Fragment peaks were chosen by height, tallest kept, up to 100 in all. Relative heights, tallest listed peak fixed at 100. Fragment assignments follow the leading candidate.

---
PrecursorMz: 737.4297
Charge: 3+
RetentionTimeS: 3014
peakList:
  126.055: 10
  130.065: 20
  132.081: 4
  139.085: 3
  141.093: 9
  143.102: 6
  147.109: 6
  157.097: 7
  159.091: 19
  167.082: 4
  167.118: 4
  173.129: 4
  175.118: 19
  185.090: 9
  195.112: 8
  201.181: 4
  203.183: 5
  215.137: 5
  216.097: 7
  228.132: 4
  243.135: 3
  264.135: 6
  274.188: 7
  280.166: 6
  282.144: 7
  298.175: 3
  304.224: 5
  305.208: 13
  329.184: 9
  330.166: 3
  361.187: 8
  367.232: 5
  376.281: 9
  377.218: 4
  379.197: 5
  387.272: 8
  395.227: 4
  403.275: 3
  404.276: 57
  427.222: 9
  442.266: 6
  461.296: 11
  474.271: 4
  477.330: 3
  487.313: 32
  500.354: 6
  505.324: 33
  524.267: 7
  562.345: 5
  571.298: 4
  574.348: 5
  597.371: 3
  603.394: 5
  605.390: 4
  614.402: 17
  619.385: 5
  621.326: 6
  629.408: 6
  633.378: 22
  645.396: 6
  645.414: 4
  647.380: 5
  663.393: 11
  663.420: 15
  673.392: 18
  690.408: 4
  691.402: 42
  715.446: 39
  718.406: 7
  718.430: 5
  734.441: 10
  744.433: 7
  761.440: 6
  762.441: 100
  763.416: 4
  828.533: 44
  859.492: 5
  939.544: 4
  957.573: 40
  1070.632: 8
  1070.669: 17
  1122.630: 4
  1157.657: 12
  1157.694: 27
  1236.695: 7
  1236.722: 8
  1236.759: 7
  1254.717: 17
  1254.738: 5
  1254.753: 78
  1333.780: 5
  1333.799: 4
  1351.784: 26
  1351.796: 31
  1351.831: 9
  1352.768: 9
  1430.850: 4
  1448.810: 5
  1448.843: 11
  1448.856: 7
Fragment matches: 175.118 = y1 +R, 274.188 = y2 +V, 387.272 = y3 +L, 500.354 = y4 +L, 614.402 = y5 +N, 715.446 = y6 +T, 828.533 = y7 +L, 957.573 = y8 +E, 1070.669 = y9 +I, 1157.694 = y10 +S, 1254.738 = y11 +P, 1351.796 = y12 +P, 1448.843 = y13 +P, 404.276 = b1 +[+304.2054]-V, 505.324 = b2 +T, 691.402 = b3 +W, 762.441 = b4 +A, 859.492 = b5 +P, 597.371 = y5-NH3, 939.544 = y8-H2O, 1236.722 = y11-H2O, 1333.780 = y12-H2O, 1430.850 = y13-H2O, 487.313 = b2-H2O, 673.392 = b3-H2O, 744.433 = b4-H2O, 1122.630 = b8-H2O, 376.281 = a1, 477.330 = a2, 663.420 = a3, 157.097 = int(PS-CO), 167.082 = int(PS-H2O), 167.118 = int(PP-CO), 185.090 = int(PS), 195.112 = int(PP), 215.137 = int(LT), 216.097 = int(TN), 228.132 = int(NL), 243.135 = int(IE), 264.135 = int(PPS-H2O), 280.166 = int(PSI-H2O), 282.144 = int(PPS), 298.175 = int(PSI), 329.184 = int(LTN), 330.166 = int(SIE), 379.197 = int(PPPS), 395.227 = int(PPSI), 442.266 = int(LTNL), 524.267 = int(PPSIE), 621.326 = int(PPPSIE), 159.091 = W immonium
First choice: [+304.2054]-VTWAPPPSIELTNLLVR
Match confidence: very high, 99%
Modified residues: an iTRAQ 8-plex tag on the N-terminus
Chemical formula: C96[13C]7H168N25[15N]O27
Calculated monoisotopic mass: 2209.2777 Da
Precursor mass error: -4.7 ppm
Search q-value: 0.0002
Protein match: Fibronectin (Fn1, P11276)
Protein's organism: Mus musculus

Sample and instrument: The sample analysed here came from Mus musculus. Experimental condition: material: cultured fibroblast cells; time: 24 h treatment; medium: DMEM with 10% fetal bovine serum; mixed in run: normal NIH-3T3 and Ras-transformed NIH-3T3 cells treated with vehicle (DMSO), geldanamycin, PU-H71 or pochoxime A. Protein digestion was performed with trypsin. Mass spectrometer used: TripleTOF 5600.